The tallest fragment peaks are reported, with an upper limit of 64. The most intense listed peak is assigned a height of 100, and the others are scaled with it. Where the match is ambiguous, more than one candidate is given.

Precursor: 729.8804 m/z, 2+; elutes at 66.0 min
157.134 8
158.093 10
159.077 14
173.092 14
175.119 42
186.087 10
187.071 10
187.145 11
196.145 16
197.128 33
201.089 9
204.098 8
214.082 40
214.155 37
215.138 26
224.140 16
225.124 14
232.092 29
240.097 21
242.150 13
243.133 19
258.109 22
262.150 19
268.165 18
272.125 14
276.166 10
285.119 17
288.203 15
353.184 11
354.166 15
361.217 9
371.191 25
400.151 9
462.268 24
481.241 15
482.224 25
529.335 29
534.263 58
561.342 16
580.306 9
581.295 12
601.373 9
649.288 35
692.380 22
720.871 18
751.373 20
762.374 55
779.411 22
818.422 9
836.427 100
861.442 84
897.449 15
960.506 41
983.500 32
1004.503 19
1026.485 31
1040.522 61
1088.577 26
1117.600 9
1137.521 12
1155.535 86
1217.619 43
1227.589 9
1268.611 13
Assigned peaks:
158.093 → y1-NH3
159.077 → int. AS
175.119 → y1
187.071 → int. DA
214.155 → a2
215.138 → int. LE-CO
224.140 → b2-H2O
225.124 → b2-NH3
240.097 → int. EQ-H2O
242.150 → b2
243.133 → int. LE
258.109 → int. EQ
262.150 → y2
353.184 → b3-H2O
354.166 → b3-NH3
371.191 → b3
481.241 → b4-H2O
482.224 → b4-NH3
534.263 → y6
580.306 → b5-H2O
581.295 → b5-NH3
649.288 → y7
720.871 → prec-H2O²⁺
762.374 → y8
861.442 → y9
960.506 → y10
1088.577 → y11
1217.619 → y12
ID: QLEQVVLDASGGSR
ID confidence: very high
Modified residues: none; Calculated monoisotopic mass: 1457.7474 Da; Bond coverage: 9 of 13; Protein match: Ribosomal RNA large subunit methyltransferase E (rlmE, Q1LLA8); Taxon: Cupriavidus metallidurans; Observed mass: 1457.746 Da; Order taken from the database: Q1-L2, A9-G12
Likely interfering peptide: SGSADGFGSMVTVSR/2 at m/z 729.34, with b3 232.092, y3 361.217, y4 462.268, y6 692.380, y7 779.411, y8 836.427, y9 983.500, y10 1040.522

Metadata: The sample material stems from Cupriavidus metallidurans CH34. Sample conditions: medium: Tris-buffered mineral salt medium with sodium gluconate. Digestion enzyme: trypsin. The spectra come from Orbitrap Exploris 480, and fragmentation was by HCD.